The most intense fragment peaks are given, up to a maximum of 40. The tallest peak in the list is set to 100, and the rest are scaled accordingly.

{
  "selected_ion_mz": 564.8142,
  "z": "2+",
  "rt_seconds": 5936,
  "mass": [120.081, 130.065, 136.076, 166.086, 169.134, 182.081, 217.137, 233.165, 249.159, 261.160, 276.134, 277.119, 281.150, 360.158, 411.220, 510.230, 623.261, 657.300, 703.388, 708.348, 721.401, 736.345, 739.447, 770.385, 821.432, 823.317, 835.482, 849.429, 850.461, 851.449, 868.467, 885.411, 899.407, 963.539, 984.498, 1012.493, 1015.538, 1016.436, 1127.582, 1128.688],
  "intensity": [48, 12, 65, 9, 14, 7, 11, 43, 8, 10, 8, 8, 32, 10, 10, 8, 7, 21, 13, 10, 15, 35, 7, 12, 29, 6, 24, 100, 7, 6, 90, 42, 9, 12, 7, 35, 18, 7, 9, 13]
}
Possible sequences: {"IFFTRAVQF": "secure"}
Formula: C56H81N13O12
Monoisotopic mass: 1127.6128 Da
Error: +1.0 ppm
Explained intensity: 37%
Cleavages seen: 5 of 8
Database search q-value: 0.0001
Source protein: Endophilin-B2 (SH3GLB2, Q9NR46)
Neutral mass: 1127.614 Da
Peaks accounted for:
- imm. F, 120.081
- y1+, 166.086
- a2+, 233.165
- b2+, 261.160
- y2-H2O+, 276.134
- y2-NH3+, 277.119
- y6-H2O+, 703.388
- y6+, 721.401
- b7+, 835.482
- y7-H2O+, 850.461
- y7-NH3+, 851.449
- y7+, 868.467
- b8+, 963.539
- y8+, 1015.538

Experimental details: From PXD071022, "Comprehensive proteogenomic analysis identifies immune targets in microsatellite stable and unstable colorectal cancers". The sample was prepared from Homo sapiens. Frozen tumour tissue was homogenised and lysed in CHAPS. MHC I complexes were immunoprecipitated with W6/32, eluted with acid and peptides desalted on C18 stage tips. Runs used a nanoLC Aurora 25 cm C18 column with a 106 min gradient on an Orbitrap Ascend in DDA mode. Experimental condition: material: primary tumor tissue (colon); clinical group: colorectal adenocarcinoma; extract: HLA class I peptides (W6/32 immunoprecipitation). These are peptides measured without any protease digest. Data were collected on Orbitrap Ascend.